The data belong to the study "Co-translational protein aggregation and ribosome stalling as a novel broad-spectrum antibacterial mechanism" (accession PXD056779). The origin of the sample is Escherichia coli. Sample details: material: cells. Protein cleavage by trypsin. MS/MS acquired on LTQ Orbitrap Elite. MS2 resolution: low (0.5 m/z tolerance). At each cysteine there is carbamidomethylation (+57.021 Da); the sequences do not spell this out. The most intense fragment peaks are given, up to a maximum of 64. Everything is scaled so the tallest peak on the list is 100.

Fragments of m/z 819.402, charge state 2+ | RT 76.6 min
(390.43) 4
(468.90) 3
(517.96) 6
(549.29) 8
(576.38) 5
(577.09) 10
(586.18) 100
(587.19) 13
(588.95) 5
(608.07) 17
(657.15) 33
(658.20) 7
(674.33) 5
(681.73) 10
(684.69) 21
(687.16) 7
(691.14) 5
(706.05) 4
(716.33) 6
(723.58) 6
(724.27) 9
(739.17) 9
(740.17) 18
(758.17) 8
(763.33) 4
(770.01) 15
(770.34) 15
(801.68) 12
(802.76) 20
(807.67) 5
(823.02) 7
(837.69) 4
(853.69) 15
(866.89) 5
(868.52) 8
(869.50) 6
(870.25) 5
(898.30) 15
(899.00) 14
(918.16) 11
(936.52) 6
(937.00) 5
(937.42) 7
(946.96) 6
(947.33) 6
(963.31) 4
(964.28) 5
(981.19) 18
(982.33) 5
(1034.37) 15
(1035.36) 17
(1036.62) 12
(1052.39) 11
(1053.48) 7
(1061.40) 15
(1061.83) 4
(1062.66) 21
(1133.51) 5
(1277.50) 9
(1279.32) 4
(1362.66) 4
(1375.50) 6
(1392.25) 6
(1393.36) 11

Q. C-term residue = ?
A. Arginine (R)

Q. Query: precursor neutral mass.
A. A neutral mass of 1636.789 Da follows from (m/z − 1.00728) × 2.

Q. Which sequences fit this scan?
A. {"YLDNAYQLAPQDAR": 0.99}

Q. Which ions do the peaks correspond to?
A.
- y5, 586.18
- y6, 657.15
- y7, 770.34
- y8, 898.30
- y9, 1061.40
- y12^2, 681.73
- b5, 577.09
- b6, 740.17
- b8, 981.19
- b9, 1052.39
- b11, 1277.50
- b8-H2O, 963.31
- b8-NH3, 964.28
- b9-H2O, 1034.37
- b9-NH3, 1035.36
- b12-NH3, 1375.50
- y5+i, 587.19
- y6+i, 658.20
- b8+i, 982.33
- b9+i, 1053.48